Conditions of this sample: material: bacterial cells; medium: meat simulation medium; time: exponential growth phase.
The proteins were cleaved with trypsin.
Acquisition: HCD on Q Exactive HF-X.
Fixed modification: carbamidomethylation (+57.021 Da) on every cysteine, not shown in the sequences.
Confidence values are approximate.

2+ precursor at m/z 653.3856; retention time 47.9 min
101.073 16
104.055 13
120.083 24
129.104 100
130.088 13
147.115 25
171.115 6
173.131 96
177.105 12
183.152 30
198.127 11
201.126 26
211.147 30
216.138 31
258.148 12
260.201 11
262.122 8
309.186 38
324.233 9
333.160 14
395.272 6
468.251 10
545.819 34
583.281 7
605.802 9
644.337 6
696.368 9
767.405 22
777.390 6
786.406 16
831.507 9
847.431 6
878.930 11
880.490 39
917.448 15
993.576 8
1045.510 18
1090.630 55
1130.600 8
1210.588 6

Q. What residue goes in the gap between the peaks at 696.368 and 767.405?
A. The match is alanine (A): gap 71.037, residue mass 71.037.

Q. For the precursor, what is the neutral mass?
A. A neutral mass of 1304.757 Da follows from (m/z − 1.00728) × 2.

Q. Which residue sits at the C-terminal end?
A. K (lysine).

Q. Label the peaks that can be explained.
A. 129.104 (y_1-18), 1090.630 (y_10), 880.490 (y_8), 545.819 (y_10^2), 216.138 (b_2), 147.115 (y_1), 120.083 (imm F), 767.405 (y_7), 130.088 (y_1-17), 198.127 (b_2-18), 468.251 (y_4), 324.233 (internal-PII), 696.368 (y_6), 993.576 (y_9), 583.281 (y_5), 395.272 (internal-PIIA)

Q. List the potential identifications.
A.
1) SKPIIALDFSSK - high

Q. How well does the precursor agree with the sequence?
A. Taking 653.3743 as the calculated m/z, the error equals +17.3 ppm.

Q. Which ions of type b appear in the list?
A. b2.